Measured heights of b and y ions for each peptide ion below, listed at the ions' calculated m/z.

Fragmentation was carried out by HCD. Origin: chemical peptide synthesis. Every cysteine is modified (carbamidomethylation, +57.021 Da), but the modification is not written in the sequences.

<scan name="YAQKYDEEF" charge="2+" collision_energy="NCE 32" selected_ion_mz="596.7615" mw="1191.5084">
<peak_mz>166.086 235.108 295.129 363.166 385.179 449.701 491.261 514.222 654.325 702.262 769.352 830.357 898.394 958.415 1027.437 1029.452</peak_mz>
<rel>999 350 20 160 30 20 100 30 100 20 180 180 280 120 150 120</rel>
<ion>"y1+" "b2+" "y2+" "b3+" "b6++" "b7++" "b4+" "b8++" "b5+" "y5+" "b6+" "y6+" "b7+" "y7+" "b8+" "y8+"</ion>
</scan>

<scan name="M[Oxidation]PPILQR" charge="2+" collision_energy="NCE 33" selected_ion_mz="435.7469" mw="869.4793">
<peak_mz>175.119 245.095 303.178 313.703 362.229 416.262 529.346 626.398 723.451</peak_mz>
<rel>130 40 50 180 210 240 190 999 190</rel>
<ion>"y1+" "b2+" "y2+" "y5++" "y6++" "y3+" "y4+" "y5+" "y6+"</ion>
</scan>

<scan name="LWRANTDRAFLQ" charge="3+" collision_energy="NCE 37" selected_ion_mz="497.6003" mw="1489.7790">
<peak_mz>147.076 260.160 300.171 456.272 507.267 542.786 596.315 616.320 634.367 641.352 672.862 689.355 749.394 850.442 857.426 1035.522 1231.633</peak_mz>
<rel>549 60 60 30 589 390 90 999 40 50 210 370 30 20 200 40 30</rel>
<ion>"y1+" "y2+" "b2+" "b3+" "b8++" "b9++" "y10++" "b10++" "y5+" "b5+" "b11++" "y11++" "y6+" "y7+" "b7+" "y9+" "b10+"</ion>
</scan>

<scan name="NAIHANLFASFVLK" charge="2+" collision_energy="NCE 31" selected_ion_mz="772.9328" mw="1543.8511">
<peak_mz>147.113 186.087 260.197 299.171 359.265 367.701 436.230 441.235 476.754 506.334 507.267 520.270 593.366 621.310 623.851 643.338 664.403 680.393 715.911 734.394 811.471 881.463 924.555 952.500 1038.598 1039.532 1109.635 1186.600 1246.694 1285.669 1359.778 1398.753</peak_mz>
<rel>360 599 529 380 170 20 500 70 90 90 270 70 140 170 999 10 160 130 40 320 230 170 150 190 400 250 679 130 529 200 40 40</rel>
<ion>"y1+" "b2+" "y2+" "b3+" "y3+" "b7++" "b4+" "b8++" "b9++" "y4+" "b5+" "b10++" "y5+" "b6+" "y11++" "b12++" "y6+" "y12++" "y13++" "b7+" "y7+" "b8+" "y8+" "b9+" "y9+" "b10+" "y10+" "b11+" "y11+" "b12+" "y12+" "b13+"</ion>
</scan>